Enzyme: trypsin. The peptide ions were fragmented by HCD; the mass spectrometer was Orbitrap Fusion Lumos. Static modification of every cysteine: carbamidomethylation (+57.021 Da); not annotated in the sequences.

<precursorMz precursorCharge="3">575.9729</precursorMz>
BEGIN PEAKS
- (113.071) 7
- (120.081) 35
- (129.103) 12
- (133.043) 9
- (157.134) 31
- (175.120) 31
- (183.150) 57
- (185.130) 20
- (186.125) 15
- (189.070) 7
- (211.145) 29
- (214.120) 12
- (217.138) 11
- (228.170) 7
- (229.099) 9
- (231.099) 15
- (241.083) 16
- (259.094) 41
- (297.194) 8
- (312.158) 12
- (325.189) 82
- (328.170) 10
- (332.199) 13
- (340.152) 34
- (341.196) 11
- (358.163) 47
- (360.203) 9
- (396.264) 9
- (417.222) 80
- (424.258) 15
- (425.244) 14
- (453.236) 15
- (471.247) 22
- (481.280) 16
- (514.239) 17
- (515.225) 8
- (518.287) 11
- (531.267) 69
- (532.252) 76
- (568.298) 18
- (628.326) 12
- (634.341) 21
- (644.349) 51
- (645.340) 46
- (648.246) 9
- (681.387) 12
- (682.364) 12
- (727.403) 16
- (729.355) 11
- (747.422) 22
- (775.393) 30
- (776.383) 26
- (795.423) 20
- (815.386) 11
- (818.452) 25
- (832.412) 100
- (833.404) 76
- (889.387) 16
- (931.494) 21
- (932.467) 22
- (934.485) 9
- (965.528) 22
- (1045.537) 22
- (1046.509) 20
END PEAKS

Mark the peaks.
| m/z | ion |
|---|---|
| 175.120 | y1 |
| 183.150 | internal LP-CO |
| 186.125 | internal NV-CO |
| 189.070 | internal GM |
| 211.145 | internal LP |
| 214.120 | internal NV |
| 231.099 | a2 |
| 241.083 | b2-H2O |
| 259.094 | b2 |
| 325.189 | internal PIN |
| 340.152 | b3-H2O |
| 358.163 | b3 |
| 360.203 | y3 |
| 417.222 | y4 |
| 424.258 | internal PINV |
| 453.236 | b4-H2O |
| 471.247 | b4 |
| 481.280 | internal PINVG |
| 514.239 | y5-NH3 |
| 531.267 | y5 |
| 568.298 | b5 |
| 628.326 | y12 2+ |
| 644.349 | y6 |
| 681.387 | b6 |
| 775.393 | y7 |
| 795.423 | b7 |
| 815.386 | y8-NH3 |
| 832.412 | y8 |
| 931.494 | y9 |
| 934.485 | b9-NH3 |
| 1045.537 | y10 |

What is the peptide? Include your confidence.
EEVLPINVGMLNGGQR (99%)